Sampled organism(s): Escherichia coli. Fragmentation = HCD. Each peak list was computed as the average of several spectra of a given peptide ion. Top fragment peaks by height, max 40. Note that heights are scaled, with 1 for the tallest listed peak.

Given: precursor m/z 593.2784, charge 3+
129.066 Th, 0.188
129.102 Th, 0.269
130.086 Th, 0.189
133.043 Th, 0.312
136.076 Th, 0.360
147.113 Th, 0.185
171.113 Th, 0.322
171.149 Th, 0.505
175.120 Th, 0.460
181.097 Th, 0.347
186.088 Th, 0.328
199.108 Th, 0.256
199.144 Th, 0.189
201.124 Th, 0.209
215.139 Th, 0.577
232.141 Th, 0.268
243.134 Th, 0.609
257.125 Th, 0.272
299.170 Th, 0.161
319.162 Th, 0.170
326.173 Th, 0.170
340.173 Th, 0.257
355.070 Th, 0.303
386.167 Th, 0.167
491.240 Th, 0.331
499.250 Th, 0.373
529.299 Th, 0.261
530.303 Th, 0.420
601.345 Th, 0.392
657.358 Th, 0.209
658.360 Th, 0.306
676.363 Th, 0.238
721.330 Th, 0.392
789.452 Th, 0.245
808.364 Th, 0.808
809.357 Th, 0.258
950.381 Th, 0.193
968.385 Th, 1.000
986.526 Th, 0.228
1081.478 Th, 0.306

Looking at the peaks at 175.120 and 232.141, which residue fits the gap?
With a residue mass of 57.021, glycine (G) matches the gap of 57.021.

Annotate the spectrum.
175.120 (y1) | 232.141 (y2) | 491.240 (y4) | 721.330 (y6) | 808.364 (y7) | 968.385 (y8) | 1081.478 (y9) | 243.134 (b2) | 499.250 (b5) | 950.381 (y8-18) | 215.139 (a2) | 129.066 (int. AG) | 171.113 (int. PT-28) | 181.097 (int. PT-18) | 186.088 (int. GQ) | 199.108 (int. PT) | 257.125 (int. AGQ) | 386.167 (int. EAGQ) | 133.043 (imm. C(cam)) | 809.357 (y7 iso1)

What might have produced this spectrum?
IEAGQPTIC[+57.0215]SETC[+57.0215]VGR
Posterior probability: 99%
Not ruled out: none

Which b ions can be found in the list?
b2 and b5.

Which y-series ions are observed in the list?
y1, y2, y4, y6, y7, y8 and y9.

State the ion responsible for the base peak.
Peak m/z 968.385 -> y8: the last 8 residues (CSETCVGR), charge 1+.